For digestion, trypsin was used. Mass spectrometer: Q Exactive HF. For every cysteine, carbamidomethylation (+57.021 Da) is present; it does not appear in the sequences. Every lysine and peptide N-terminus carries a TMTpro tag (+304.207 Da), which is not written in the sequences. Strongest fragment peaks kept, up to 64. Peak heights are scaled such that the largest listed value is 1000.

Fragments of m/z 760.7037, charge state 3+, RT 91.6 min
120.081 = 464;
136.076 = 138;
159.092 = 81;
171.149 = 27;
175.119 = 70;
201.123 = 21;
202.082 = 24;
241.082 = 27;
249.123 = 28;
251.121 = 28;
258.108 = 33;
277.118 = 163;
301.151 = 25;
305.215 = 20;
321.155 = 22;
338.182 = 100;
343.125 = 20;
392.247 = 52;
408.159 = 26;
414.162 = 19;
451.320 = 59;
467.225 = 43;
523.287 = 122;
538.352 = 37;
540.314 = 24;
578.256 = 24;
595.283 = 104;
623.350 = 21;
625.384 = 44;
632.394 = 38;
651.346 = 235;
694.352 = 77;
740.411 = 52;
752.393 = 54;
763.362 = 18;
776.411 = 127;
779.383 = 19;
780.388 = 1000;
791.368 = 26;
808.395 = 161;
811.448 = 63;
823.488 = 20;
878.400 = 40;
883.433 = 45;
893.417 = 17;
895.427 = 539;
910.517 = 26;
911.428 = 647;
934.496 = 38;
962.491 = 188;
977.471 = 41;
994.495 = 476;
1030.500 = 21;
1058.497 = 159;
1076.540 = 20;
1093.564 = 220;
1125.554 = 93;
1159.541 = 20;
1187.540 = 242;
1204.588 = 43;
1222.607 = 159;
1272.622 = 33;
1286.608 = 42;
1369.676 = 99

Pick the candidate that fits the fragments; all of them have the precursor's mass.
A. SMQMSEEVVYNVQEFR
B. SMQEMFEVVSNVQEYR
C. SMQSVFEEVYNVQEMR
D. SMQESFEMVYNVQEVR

Selected: B, SMQEMFEVVSNVQEYR.

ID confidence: 99%
Peak identities:
120.081: Imm-F
136.076: Imm-Y
175.119: y1
202.082: internal SN
249.123: internal FE-CO
258.108: internal QE
277.118: internal FE
301.151: internal VSN
305.215: intact tag
321.155: y2-NH3
338.182: y2
392.247: b1
408.159: internal EMF
467.225: y3
523.287: b2
578.256: y4-NH3
595.283: y4
623.350: a3
651.346: b3
694.352: y5
752.393: a4
763.362: b4-NH3
780.388: b4
791.368: y6-NH3
808.395: y6
878.400: y7-NH3
883.433: a5
893.417: b5-H2O
895.427: y7
911.428: b5
977.471: y8-NH3
994.495: y8
1030.500: a6
1058.497: b6
1076.540: y9-NH3
1093.564: y9
1159.541: a7
1187.540: b7
1204.588: y10-H2O
1222.607: y10
1286.608: b8
1369.676: y11